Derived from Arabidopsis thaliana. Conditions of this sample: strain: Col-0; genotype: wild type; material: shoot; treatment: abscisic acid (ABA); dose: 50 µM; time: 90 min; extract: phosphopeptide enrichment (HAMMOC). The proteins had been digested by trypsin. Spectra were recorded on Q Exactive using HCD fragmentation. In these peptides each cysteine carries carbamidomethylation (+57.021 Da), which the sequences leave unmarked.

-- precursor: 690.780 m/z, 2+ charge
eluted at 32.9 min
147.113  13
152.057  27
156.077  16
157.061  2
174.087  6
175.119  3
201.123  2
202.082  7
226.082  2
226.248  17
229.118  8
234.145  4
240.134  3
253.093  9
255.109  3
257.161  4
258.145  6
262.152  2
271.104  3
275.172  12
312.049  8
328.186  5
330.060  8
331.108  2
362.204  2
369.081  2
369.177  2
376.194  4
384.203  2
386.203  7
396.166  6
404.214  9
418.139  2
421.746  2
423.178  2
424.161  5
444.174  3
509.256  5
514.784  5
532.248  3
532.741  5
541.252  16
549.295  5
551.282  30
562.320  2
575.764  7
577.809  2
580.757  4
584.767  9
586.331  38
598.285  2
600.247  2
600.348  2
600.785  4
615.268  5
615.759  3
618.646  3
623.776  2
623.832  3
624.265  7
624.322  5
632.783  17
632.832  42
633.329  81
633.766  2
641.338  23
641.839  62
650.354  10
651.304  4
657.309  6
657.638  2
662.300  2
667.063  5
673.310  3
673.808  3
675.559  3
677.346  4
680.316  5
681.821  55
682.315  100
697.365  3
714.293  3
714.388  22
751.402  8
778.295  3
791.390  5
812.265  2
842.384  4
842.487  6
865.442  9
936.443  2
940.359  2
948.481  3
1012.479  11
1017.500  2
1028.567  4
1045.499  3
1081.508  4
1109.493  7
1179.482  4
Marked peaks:
* 147.113 = y1+
* 275.172 = y2+
* 404.214 = y3+
* 551.282 = y4+
* 650.354 = y5+
* 751.402 = y6+
* 865.442 = y7+
* 1012.479 = y8+
* 1179.482 = y9+
* 202.082 = b2+
* 369.081 = b3+
* 257.161 = y2-H2O+
* 258.145 = y2-NH3+
* 386.203 = y3-H2O+
* 633.329 = y5-NH3+
* 948.481 = y8-CH4SO+
* 1081.508 = y9-H3PO4+
* 541.252 = y9-H3PO4++
* 584.767 = y10-H3PO4++
* 271.104 = b3-H3PO4+
* 418.139 = b4-H3PO4+
* 812.265 = b7-H2O+
* 174.087 = a2+
Likeliest peptide: NSS[Phospho]M[Oxidation]NTVFEQK (prob. 0.99)
Share of listed intensity explained: 28% | Cleavages seen: 9 of 10 | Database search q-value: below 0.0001 | Measured neutral mass: 1379.545 Da | Residues the ladder does not order: N1-S2